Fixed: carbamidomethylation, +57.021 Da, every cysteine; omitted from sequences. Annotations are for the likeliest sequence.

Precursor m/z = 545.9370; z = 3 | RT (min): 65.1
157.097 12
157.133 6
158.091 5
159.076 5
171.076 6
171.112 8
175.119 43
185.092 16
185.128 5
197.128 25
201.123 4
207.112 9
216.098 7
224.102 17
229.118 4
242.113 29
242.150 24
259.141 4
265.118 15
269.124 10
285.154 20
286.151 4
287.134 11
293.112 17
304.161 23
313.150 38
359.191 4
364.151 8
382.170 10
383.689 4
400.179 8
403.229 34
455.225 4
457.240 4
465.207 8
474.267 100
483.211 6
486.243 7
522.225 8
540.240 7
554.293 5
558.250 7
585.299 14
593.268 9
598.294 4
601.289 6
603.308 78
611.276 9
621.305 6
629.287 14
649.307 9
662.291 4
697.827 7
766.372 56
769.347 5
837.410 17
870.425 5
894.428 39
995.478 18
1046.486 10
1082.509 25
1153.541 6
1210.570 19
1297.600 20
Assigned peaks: 175.119 [y(1) +R], 304.161 [y(2) +E], 403.229 [y(3) +V], 474.267 [y(4) +A], 603.308 [y(5) +E], 766.372 [y(6) +Y], 383.689 [y(6)++], 837.410 [y(7) +A], 894.428 [y(8) +G], 995.478 [y(9) +T], 1082.509 [y(10) +S], 1153.541 [y(11) +A], 1210.570 [y(12) +G], 1297.600 [y(13) +S], 649.307 [y(13)++], 697.827 [y(14)++ +P], 242.150 [b(3) +AAV], 554.293 [b(7)], 870.425 [b(11)], 158.091 [y(1)-NH3], 286.151 [y(2)-H2O], 287.134 [y(2)-NH3], 457.240 [y(4)-NH3], 585.299 [y(5)-H2O], 157.097 [int PS-CO], 159.076 [int AS], 171.112 [int AV], 185.092 [int PS], 197.128 [int VP], 201.123 [int VE-CO], 216.098 [int SGA], 224.102 [int PSG-H2O], 229.118 [int VE], 242.113 [int PSG], 265.118 [int YE-CO], 293.112 [int YE], 313.150 [int PSGA], 364.151 [int AYE], 400.179 [int PSGAS]
Interpretation: AAVPSGASTGAYEAVER
ID confidence: 0.99
Calculated monoisotopic mass: 1634.7900 Da
Matched intensity: 81%
Protein: Enolase (eno, Q5LQL4)
Location: 35-51
Species: Ruegeria pomeroyi
Order not shown by the fragments: A1-V3

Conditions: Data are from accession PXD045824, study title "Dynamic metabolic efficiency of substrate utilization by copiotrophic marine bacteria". Organisms in this study: Alteromonas macleodii and Ruegeria pomeroyi DSS-3. Sample details: strain: DSS-3; material: cells; medium: acetate. Proteolytic enzyme: trypsin. Source instrument: Orbitrap Fusion.